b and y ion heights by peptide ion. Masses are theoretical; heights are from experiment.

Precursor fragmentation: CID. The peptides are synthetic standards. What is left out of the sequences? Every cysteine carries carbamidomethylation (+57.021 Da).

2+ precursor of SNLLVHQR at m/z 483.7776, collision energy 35
- 175.119;13 "y1"
- 202.082;48 "b2"
- 270.156;7 "y4++"
- 303.178;33 "y2"
- 315.166;59 "b3"
- 326.698;6 "y5++"
- 332.692;2 "b6++"
- 383.240;55 "y6++"
- 396.722;2 "b7++"
- 428.250;26 "b4"
- 440.236;100 "y3"
- 527.319;13 "b5"
- 539.305;97 "y4"
- 652.389;76 "y5"
- 664.378;18 "b6"
- 765.473;17 "y6"
- 792.436;9 "b7"

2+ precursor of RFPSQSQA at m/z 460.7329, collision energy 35
- 218.114;5 "y2"
- 304.177;8 "b2"
- 305.146;5 "y3"
- 308.664;3 "b5++"
- 352.180;11 "b6++"
- 401.230;7 "b3"
- 416.209;100 "b7++"
- 433.204;7 "y4"
- 488.262;2 "b4"
- 616.320;15 "b5"
- 617.289;11 "y6"
- 703.352;7 "b6"
- 831.411;2 "b7"

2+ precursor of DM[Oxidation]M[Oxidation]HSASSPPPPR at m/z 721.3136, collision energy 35
- 369.224;9 "y3"
- 466.277;23 "y4"
- 516.765;9 "y10++"
- 547.164;9 "b4"
- 563.330;100 "y5"
- 590.282;23 "y11++"
- 634.196;14 "b5"
- 650.362;27 "y6"
- 663.800;64 "y12++"
- 705.233;14 "b6"
- 737.394;27 "y7"
- 792.265;9 "b7"
- 808.431;23 "y8"
- 879.297;18 "b8"
- 895.463;32 "y9"
- 1032.522;18 "y10"

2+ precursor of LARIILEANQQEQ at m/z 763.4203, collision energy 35
- 276.119;3 "y2"
- 341.230;17 "b3"
- 404.178;14 "y3"
- 405.266;7 "b7++"
- 440.784;3 "b8++"
- 454.314;17 "b4"
- 532.236;14 "y4"
- 561.835;3 "b10++"
- 567.398;72 "b5"
- 625.864;24 "b11++"
- 646.279;38 "y5"
- 671.360;14 "y11++"
- 680.482;90 "b6"
- 690.386;93 "b12++"
- 706.878;31 "y12++"
- 717.316;62 "y6"
- 809.524;100 "b7"
- 846.359;41 "y7"
- 880.561;90 "b8"
- 959.443;62 "y8"
- 994.604;45 "b9"
- 1072.527;10 "y9"
- 1122.663;52 "b10"
- 1185.611;24 "y10"
- 1250.722;41 "b11"
- 1379.764;31 "b12"

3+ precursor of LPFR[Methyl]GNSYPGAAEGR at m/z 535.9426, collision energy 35
- 232.140;3 "y2"
- 329.169;100 "y7++"
- 361.183;3 "y3"
- 393.716;2 "b7++"
- 410.701;5 "y8++"
- 432.220;7 "y4"
- 475.248;60 "b8++"
- 503.257;8 "y5"
- 523.775;8 "b9++"
- 552.285;2 "b10++"
- 560.279;16 "y6"
- 587.804;5 "b11++"
- 623.322;3 "b12++"
- 657.331;88 "y7"
- 687.844;3 "b13++"
- 698.342;5 "y13++"
- 699.394;1 "b6"
- 746.868;4 "y14++"
- 786.426;3 "b7"
- 820.395;1 "y8"
- 949.489;37 "b8"

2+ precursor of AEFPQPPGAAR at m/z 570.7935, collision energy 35
- 201.087;5 "b2"
- 284.664;2 "y6++"
- 348.155;9 "b3"
- 348.693;2 "y7++"
- 374.215;5 "y4"
- 397.219;100 "y8++"
- 445.208;2 "b4"
- 471.267;76 "y5"
- 535.275;1 "y10++"
- 670.320;2 "b6"
- 696.379;3 "y7"
- 793.432;31 "y8"
- 895.431;1 "b9"
- 940.500;3 "y9"

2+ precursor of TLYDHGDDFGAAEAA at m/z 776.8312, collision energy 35
- 290.135;2 "y3"
- 361.172;3 "y4"
- 432.209;1 "y5"
- 489.230;3 "y6"
- 532.720;2 "b9++"
- 588.234;6 "y12++"
- 596.749;6 "b11++"
- 630.288;3 "b5"
- 632.267;17 "b12++"
- 636.299;4 "y7"
- 669.765;11 "y13++"
- 687.310;67 "b6"
- 696.789;63 "b13++"
- 726.307;2 "y14++"
- 732.307;100 "b14++"
- 751.326;3 "y8"
- 802.337;3 "b7"
- 917.364;6 "b8"
- 1064.432;10 "b9"
- 1121.453;3 "b10"
- 1175.460;2 "y12"
- 1192.491;20 "b11"
- 1263.528;14 "b12"
- 1338.523;2 "y13"
- 1392.570;6 "b13"

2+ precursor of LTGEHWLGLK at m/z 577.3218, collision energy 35
- 215.139;8 "b2"
- 260.197;2 "y2"
- 317.218;16 "y3"
- 377.224;14 "y6++"
- 401.203;5 "b4"
- 430.302;13 "y4"
- 441.745;2 "y7++"
- 470.256;90 "y8++"
- 520.780;100 "y9++"
- 538.262;16 "b5"
- 616.382;28 "y5"
- 724.341;10 "b6"
- 753.441;42 "y6"
- 837.425;17 "b7"
- 882.483;7 "y7"
- 894.447;9 "b8"
- 939.505;65 "y8"
- 1007.531;25 "b9"
- 1040.552;7 "y9"

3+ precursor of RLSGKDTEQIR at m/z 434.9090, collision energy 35
- 144.605;2 "y2++"
- 175.119;24 "y1"
- 270.192;15 "b2"
- 271.674;15 "b5++"
- 288.203;27 "y2"
- 323.680;10 "y5++"
- 329.188;93 "b6++"
- 357.224;24 "b3"
- 379.711;29 "b7++"
- 381.193;12 "y6++"
- 414.246;98 "b4"
- 416.262;100 "y3"
- 444.233;5 "b8++"
- 445.241;5 "y7++"
- 473.751;5 "y8++"
- 508.262;10 "b9++"
- 517.267;12 "y9++"
- 542.341;85 "b5"
- 545.304;88 "y4"
- 564.804;12 "b10++"
- 573.809;20 "y10++"
- 646.352;95 "y5"
- 657.368;22 "b6"
- 761.379;54 "y6"

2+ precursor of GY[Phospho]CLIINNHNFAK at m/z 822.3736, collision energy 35
- 301.058;8 "b2"
- 365.218;2 "y3"
- 365.685;2 "y6++"
- 461.089;25 "b3"
- 479.261;7 "y4"
- 535.791;5 "y9++"
- 574.173;23 "b4"
- 583.247;2 "b9++"
- 592.333;6 "y10++"
- 616.320;13 "y5"
- 640.268;4 "b10++"
- 672.348;14 "y11++"
- 687.257;52 "b5"
- 713.802;13 "b11++"
- 730.363;28 "y6"
- 749.321;11 "b12++"
- 793.863;20 "y12++"
- 800.341;75 "b6"
- 844.406;64 "y7"
- 914.384;8 "b7"
- 957.490;100 "y8"
- 1028.427;3 "b8"
- 1070.574;30 "y9"
- 1165.486;11 "b9"
- 1183.658;12 "y10"
- 1279.529;6 "b10"
- 1343.689;2 "y11"
- 1426.597;10 "b11"
- 1497.635;10 "b12"